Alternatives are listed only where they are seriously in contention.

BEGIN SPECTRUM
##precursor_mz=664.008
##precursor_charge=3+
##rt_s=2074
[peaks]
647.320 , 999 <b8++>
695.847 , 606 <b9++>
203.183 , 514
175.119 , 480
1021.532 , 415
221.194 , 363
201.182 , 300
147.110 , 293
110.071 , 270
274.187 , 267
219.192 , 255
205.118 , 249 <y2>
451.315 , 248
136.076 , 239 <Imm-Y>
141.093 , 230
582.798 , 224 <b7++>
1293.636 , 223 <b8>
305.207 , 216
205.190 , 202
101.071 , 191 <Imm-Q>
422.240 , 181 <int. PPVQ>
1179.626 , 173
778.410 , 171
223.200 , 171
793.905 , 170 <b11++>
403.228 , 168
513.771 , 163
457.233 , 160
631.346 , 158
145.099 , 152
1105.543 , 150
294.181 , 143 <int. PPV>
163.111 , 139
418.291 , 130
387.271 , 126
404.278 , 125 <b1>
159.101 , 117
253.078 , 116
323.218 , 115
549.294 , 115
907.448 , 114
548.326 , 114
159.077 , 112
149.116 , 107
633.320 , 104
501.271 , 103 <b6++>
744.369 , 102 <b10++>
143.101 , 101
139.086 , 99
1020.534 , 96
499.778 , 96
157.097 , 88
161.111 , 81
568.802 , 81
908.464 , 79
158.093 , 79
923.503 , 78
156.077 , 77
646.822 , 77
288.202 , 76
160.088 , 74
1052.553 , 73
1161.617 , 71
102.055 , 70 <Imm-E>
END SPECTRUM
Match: (itraq8)-VDRPDNYEPPVQASV - firm
Mods: an iTRAQ 8-plex tag on the N-terminus; Calculated mass: 1989.0110 Da; Matched intensity: 31%; Cleavages seen: 8 of 14; Organism: Penaeus vannamei; Precursor neutral mass: 1989.002 Da

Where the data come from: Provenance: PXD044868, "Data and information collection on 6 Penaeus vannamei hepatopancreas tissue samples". This one is from Penaeus vannamei. Cleaved with trypsin. The data come from Q Exactive HF.